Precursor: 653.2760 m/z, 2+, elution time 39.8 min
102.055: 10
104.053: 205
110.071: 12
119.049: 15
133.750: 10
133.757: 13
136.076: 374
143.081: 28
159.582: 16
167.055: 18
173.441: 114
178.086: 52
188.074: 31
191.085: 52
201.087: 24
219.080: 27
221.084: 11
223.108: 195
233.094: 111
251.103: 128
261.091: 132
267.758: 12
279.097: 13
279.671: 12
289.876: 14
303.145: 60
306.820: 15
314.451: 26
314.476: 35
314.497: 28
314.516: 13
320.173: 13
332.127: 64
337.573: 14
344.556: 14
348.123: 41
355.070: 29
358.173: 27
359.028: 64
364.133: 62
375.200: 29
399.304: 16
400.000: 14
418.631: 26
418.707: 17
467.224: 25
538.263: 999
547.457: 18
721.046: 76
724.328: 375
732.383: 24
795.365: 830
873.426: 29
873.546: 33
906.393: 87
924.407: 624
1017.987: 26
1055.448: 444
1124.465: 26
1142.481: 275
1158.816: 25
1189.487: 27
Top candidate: YSMEAADYREA (secure)
Mods: none
Molecular formula: C55H80N14O21S
Calculated monoisotopic mass: 1304.5343 Da
Mass error: +2.4 ppm
Bond coverage: 7 of 10
Protein's organism: Homo sapiens
Order not fixed by the main ion series: A6-D7, R9-A11
Fragment matches:
375.200,y3 +REA
538.263,y4 +Y
724.328,y6 +AD
795.365,y7 +A
924.407,y8 +E
1055.448,y9 +M
1142.481,y10 +S
251.103,b2 +YS
201.087,y2-H2O
358.173,y3-NH3
906.393,y8-H2O
1124.465,y10-H2O
233.094,b2-H2O
364.133,b3-H2O
223.108,a2
143.081,int(AA)
191.085,int(SM-CO)
219.080,int(SM)
261.091,int(ME)
279.097,int(DY)
320.173,int(YR)
332.127,int(MEA)
348.123,int(SME)
102.055,E immonium
104.053,M immonium
136.076,Y immonium

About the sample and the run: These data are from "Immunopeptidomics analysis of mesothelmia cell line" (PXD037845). The biological source of the sample is Homo sapiens. Keep in mind that nobody digested this sample with a protease before measuring it. Run on Orbitrap Fusion.